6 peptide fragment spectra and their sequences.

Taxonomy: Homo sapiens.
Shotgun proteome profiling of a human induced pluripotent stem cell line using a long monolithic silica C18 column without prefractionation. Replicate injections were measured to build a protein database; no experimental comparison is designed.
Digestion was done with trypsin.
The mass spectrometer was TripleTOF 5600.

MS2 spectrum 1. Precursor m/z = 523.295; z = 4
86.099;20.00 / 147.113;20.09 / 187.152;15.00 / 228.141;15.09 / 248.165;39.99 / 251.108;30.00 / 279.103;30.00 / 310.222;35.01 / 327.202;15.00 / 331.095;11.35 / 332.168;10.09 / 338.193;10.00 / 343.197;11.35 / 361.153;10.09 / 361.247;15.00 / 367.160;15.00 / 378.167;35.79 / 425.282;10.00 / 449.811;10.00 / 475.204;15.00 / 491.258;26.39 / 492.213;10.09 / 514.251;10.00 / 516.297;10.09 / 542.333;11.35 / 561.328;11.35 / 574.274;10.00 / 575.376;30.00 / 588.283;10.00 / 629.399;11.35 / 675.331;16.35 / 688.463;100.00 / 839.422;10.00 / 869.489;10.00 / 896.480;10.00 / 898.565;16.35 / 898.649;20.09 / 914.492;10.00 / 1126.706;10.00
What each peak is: y1 (147.113), y2 (248.165), y3 (361.247), y5 (575.376), y6 (688.463), y8++ (449.811), b2 (279.103), b3 (378.167), b4 (491.258), b5-NH3 (588.283), a2 (251.108), int(PLLT) (425.282), int(LNC[+57.0215]S) (475.204), imm(L/I) (86.099)
Best match: DYVLNC[+57.0215]SILNPLLTLLTK
Estimated confidence: firm
Could also be: none
Calculated mass: 2089.1493 Da

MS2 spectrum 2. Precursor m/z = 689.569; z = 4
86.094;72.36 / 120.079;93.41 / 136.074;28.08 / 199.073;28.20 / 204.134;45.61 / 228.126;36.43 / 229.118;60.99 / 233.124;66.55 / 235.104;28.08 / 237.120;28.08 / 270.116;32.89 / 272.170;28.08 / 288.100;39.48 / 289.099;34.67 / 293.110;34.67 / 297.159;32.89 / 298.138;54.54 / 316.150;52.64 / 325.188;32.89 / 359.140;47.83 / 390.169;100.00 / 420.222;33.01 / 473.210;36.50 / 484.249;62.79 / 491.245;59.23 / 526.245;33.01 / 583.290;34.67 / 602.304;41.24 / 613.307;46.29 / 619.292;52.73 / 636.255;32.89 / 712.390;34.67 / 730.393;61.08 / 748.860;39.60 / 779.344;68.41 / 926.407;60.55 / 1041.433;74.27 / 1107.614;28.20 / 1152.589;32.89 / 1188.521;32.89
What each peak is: y2 (204.134), y5 (491.245), y7 (779.344), y7++ (390.169), y8 (926.407), y9 (1041.433), b2 (229.118), b3 (316.150), y5-H2O++ (237.120), b3-H2O (298.138), b5-H2O (526.245), int(C[+57.0215]Q) (289.099), imm(L/I) (86.094), imm(F) (120.079), imm(Y) (136.074)
Best match: LDSVESVLPYEYTAFDFC[+57.0215]QASEGK
Estimated confidence: good
Could also be: none
Calculated mass: 2754.2371 Da

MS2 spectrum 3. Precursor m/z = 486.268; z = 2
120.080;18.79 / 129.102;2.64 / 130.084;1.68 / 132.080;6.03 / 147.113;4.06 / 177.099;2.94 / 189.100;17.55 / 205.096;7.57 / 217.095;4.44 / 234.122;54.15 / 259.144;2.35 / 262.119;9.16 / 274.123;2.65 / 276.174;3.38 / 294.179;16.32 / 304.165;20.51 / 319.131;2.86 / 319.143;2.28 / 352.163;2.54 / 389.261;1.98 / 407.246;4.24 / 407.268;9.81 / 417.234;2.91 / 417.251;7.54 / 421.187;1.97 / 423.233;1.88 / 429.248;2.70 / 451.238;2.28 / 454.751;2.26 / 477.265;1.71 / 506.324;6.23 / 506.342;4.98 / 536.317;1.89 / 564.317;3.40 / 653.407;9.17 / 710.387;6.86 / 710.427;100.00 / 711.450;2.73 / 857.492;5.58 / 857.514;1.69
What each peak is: y1 (147.113), y2 (294.179), y3 (407.268), y7 (857.492), y7++ (429.248), y1-H2O (129.102), y1-NH3 (130.084), parent-H2O++ (477.265), imm(F) (120.080)
Best match: NQKHGLFK
Estimated confidence: good
Could also be: none
Calculated mass: 970.5348 Da

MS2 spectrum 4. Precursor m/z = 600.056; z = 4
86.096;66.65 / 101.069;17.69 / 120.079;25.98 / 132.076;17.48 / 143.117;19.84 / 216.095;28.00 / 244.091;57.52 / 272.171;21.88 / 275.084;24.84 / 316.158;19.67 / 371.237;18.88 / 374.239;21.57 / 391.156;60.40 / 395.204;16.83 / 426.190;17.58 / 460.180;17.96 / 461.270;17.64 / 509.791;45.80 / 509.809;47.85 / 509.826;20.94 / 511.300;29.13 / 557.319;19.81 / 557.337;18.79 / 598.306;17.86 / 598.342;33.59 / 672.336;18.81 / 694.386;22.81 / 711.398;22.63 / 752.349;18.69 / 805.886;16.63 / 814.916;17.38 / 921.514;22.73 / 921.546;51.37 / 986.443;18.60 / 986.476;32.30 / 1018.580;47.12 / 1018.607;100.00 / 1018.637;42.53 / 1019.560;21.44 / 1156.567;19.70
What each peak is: y4 (374.239), y5 (511.300), y6 (598.342), y9 (921.546), y9++ (461.270), y10 (1018.607), y10++ (509.809), b2 (244.091), b3 (391.156), y7-NH3 (694.386), b6-H2O (672.336), a2 (216.095), int(ISHG) (395.204), imm(L/I) (86.096), imm(F) (120.079)
Best match: NEFVSLINC[+57.0215]SSQPPLISHGIGK
Estimated confidence: good
Could also be: none
Calculated mass: 2396.2158 Da

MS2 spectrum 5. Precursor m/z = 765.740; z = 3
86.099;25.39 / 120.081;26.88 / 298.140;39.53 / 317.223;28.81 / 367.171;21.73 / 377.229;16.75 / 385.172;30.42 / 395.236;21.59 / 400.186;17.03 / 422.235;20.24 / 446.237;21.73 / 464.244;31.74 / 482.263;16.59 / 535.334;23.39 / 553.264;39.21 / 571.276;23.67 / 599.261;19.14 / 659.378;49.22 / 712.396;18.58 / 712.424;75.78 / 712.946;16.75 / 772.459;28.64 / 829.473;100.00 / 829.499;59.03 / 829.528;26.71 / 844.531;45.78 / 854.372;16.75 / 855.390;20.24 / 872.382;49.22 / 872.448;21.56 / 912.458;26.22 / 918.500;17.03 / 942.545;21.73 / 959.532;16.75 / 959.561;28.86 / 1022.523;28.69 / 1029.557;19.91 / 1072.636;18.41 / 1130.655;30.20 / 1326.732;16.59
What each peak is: y3 (317.223), y6 (659.378), y7 (772.459), y8 (829.473), y9 (942.545), y11 (1130.655), y14++ (712.424), b6 (599.261), b9 (872.382), a6 (571.276), int(AEP) (298.140), int(PAES) (385.172), int(GIDN) (400.186), int(PPVTS) (482.263), imm(L/I) (86.099)
Best match: TAEPAESSVPPVTSIGIDNLGLK
Estimated confidence: good
Could also be: none
Calculated mass: 2294.2006 Da

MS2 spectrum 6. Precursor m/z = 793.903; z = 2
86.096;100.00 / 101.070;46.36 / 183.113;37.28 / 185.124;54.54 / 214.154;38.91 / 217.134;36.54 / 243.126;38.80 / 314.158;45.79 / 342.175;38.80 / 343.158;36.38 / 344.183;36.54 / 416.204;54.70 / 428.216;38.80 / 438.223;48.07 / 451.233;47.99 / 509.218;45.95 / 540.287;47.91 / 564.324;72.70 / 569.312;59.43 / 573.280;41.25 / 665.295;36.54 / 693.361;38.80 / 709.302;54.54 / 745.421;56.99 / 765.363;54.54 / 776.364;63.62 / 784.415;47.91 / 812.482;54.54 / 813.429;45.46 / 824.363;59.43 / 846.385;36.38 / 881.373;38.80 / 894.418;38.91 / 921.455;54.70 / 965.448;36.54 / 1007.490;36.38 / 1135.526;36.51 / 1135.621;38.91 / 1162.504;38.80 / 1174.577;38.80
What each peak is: y3 (451.233), y5 (765.363), y6 (894.418), y7 (1007.490), imm(L/I) (86.096), imm(Q) (101.070)
Best match: [-17.0265]-QLVQQLEQWEFR
Estimated confidence: good
Could also be: none
Calculated mass: 1585.7889 Da